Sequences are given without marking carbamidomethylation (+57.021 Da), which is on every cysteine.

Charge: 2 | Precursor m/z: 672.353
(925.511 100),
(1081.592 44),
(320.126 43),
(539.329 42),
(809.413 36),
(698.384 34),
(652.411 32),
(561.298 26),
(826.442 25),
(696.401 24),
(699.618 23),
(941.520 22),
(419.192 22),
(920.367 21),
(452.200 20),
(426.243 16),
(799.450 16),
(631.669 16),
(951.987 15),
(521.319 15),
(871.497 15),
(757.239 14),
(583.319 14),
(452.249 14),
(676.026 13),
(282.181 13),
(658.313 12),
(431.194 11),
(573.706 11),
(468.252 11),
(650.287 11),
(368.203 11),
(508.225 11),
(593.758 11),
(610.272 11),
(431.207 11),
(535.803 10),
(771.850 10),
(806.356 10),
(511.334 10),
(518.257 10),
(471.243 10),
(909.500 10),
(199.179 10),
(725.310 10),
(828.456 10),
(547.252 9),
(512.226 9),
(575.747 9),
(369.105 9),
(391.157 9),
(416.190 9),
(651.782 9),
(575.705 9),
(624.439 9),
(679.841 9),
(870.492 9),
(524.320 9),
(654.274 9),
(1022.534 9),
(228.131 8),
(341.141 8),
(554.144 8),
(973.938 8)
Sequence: DFGVVQFVSAFK
Match probability: 99%
Modified residues: none | Formula: C65H94N14O17 | Calculated mass: 1342.6921 Da | Explained intensity: 31% | Observed mass: 1342.691 Da | Residues the ladder does not order: D1-F2, F7-V8, S9-K12
Assignments: 320.13 b3 | 419.19 b4 | 452.25 y4 | 518.26 b5 | 698.38 y6 | 809.41 y7-NH3 | 826.44 y7 | 925.51 y8 | 1081.59 y10

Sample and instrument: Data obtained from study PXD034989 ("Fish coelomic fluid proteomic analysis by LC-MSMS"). Digestion enzyme: trypsin. Tandem mass spectra were obtained on timsTOF Pro.